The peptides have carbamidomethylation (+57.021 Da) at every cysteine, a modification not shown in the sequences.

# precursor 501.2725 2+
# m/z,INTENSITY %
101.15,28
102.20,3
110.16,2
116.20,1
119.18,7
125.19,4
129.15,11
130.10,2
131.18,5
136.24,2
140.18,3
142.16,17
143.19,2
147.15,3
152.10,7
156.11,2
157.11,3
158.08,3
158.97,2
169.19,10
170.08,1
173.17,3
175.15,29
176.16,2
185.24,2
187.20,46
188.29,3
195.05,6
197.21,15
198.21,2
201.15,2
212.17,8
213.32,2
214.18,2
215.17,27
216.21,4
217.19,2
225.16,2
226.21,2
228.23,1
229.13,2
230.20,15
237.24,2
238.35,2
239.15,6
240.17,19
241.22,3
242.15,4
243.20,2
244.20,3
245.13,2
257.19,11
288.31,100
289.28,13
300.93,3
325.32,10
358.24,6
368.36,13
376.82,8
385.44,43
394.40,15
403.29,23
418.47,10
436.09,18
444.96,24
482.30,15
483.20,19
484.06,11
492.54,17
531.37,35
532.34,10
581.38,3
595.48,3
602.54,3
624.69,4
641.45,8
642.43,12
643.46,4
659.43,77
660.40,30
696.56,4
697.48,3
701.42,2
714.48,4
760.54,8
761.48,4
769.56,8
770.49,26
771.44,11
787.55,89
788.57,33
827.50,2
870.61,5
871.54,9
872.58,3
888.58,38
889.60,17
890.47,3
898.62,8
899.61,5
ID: LTQQQDIR
Confidence: secure, 99%
Mods: none | Calculated monoisotopic mass: 1000.5302 Da | Mass error: +0.3 ppm | Bonds covered: 7 of 7 | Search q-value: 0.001 | Protein: Ewing's tumor-associated antigen 1 (ETAA1, Q9NY74) | Species: Homo sapiens | Order not fixed by the main ion series: none
Interpreted peaks:
- y2, 288.31
- y6, 787.55
- y5, 659.43
- a2, 187.20
- y7, 888.58
- y4, 531.37
- y6 13C, 788.57
- y5 13C, 660.40
- y1, 175.15
- b2, 215.17
- y6-NH3, 770.49
- y7²⁺, 444.96
- y3, 403.29
- y7 13C, 889.60
- precursor-H2O²⁺, 492.54
- b2-H2O, 197.21
- y6²⁺, 394.40
- y5-NH3, 642.43
- y6-NH3 13C, 771.44
- b3-H2O, 325.32
- y4 13C, 532.34
- y7-NH3, 871.54
- y5-H2O, 641.45
- y6-H2O, 769.56
- y7-H2O, 870.61
- y5-NH3 13C, 643.46
- b6, 714.48
- b5-H2O, 581.38
- y7-NH3 13C, 872.58
- b7, 827.50

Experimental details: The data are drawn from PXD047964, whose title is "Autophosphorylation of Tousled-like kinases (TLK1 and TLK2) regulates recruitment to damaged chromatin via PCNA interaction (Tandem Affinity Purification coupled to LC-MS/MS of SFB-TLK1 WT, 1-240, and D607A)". Material from Homo sapiens was analysed. Proteins were digested with trypsin. The mass spectrometer was Orbitrap Fusion Lumos. Low-resolution MS/MS; allow 0.5 m/z on fragment masses.